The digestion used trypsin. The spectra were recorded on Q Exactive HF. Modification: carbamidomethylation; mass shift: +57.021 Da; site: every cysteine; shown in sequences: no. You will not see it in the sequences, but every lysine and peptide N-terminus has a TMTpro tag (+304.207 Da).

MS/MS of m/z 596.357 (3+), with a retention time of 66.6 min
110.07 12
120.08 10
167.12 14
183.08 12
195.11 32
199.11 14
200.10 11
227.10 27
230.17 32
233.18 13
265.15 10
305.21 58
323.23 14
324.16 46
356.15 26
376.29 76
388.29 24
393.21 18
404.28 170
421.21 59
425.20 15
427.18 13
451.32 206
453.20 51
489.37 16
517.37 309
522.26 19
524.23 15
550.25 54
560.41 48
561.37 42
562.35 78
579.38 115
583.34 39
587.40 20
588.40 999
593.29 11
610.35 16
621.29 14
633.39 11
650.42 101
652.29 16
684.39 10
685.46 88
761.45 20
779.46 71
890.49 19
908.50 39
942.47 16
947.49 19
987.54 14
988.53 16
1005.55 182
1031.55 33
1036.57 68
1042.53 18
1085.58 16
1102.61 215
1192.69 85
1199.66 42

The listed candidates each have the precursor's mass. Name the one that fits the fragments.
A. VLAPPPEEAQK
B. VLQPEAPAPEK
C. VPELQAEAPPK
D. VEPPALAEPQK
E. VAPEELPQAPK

Answer: A

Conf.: confident
Identified fragments:
167.12	internal-PP-CO
195.11	internal-PP
199.11	internal-PE-CO
200.10	internal-AQ
227.10	internal-PE
305.21	tag ion
324.16	internal-PPE
356.15	internal-PEE
376.29	a_1
404.28	b_1
421.21	internal-PPPE
427.18	internal-PEEA
451.32	y_1
453.20	internal-PPEE
489.37	a_2
517.37	b_2
524.23	internal-PPEEA
550.25	internal-PPPEE
560.41	a_3
561.37	y_2-H2O
562.35	y_2-NH3
579.38	y_2
588.40	b_3
621.29	internal-PPPEEA
633.39	y_3-NH3
650.42	y_3
652.29	internal-PPEEAQ
685.46	b_4
761.45	y_4-H2O
779.46	y_4
890.49	y_5-H2O
908.50	y_5
987.54	y_6-H2O
988.53	y_6-NH3
1005.55	y_6
1085.58	y_7-NH3
1102.61	y_7
1199.66	y_8